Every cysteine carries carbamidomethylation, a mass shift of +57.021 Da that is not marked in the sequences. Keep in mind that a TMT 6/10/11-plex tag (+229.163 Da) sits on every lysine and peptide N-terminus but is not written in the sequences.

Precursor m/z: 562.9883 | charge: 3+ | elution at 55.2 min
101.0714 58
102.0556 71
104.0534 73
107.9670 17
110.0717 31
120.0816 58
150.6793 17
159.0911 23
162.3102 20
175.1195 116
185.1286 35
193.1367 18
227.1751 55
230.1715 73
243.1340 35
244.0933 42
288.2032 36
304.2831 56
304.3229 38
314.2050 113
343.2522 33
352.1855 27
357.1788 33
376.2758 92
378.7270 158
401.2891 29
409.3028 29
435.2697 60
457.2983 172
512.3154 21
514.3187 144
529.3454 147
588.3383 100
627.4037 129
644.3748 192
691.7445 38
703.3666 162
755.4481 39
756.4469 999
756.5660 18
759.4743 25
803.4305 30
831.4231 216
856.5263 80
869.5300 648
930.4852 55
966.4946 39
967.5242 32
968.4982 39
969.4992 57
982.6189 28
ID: LNMDQVLDQILR
Certainty: 0.99
Other contenders: none found
Molecular formula: C70[13C]4H128N19[15N]O22S
Precursor mass error: +5.5 ppm
Matched intensity: 33%
Backbone bonds with an ion: 11 of 11
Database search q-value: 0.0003
Neutral mass: 1685.943 Da
Stretches of unproven order: none
Matched peaks: 101.07 immonium Q | 104.05 immonium M | 175.12 y1 | 230.17 cleaved tag | 288.20 y2 | 343.25 b1 | 357.18 internal LDQ | 401.29 y3 | 457.30 b2 | 512.32 y4-NH3 | 529.35 y4 | 588.34 b3 | 644.37 y5 | 703.37 b4 | 803.43 a5 | 831.42 b5 | 856.53 y7 | 930.49 b6

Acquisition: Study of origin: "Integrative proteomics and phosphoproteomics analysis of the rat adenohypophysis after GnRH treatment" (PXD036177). Sampled organism(s): Rattus norvegicus. The sample: material: adenohypophysis; multiplexed conditions: negative control and GnRH (gonadorelin) treated. Digestion: trypsin. Spectra were recorded on Q Exactive HF using HCD fragmentation.